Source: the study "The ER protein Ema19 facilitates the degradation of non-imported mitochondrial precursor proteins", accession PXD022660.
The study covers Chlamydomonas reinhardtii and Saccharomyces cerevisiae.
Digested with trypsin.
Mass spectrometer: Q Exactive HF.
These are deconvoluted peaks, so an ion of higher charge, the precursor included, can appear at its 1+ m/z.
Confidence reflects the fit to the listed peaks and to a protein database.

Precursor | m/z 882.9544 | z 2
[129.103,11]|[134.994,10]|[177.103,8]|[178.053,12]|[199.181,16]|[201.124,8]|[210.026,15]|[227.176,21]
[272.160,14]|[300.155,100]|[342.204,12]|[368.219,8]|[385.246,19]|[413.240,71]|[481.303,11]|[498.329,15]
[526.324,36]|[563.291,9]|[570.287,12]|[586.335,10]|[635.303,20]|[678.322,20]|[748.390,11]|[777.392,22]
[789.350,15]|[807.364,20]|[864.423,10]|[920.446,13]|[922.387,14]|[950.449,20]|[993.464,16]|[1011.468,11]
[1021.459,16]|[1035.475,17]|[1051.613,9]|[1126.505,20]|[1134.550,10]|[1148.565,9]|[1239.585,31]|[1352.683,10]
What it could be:
- ADILLLDEPTNHLDVS | 90%
Modified residues: none
Elemental formula: C77H125N19O28
Precursor mass error: +0.1 ppm
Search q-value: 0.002
Protein match: [NU+] prion formation protein 1 (NEW1, Q08972)
Organism: Saccharomyces cerevisiae
Peak assignments:
* 199.18 = int(IL-CO)
* 227.18 = int(IL)
* 272.16 = a3
* 300.16 = b3
* 342.20 = int(DIL)
* 385.25 = a4
* 413.24 = b4
* 498.33 = a5
* 526.32 = b5
* 563.29 = int(PTNHL)
* 570.29 = y5
* 678.32 = int(PTNHLD)
* 864.42 = y8-H2O
* 993.46 = y9-H2O
* 1011.47 = y9
* 1126.51 = y10
* 1239.59 = y11
* 1352.68 = y12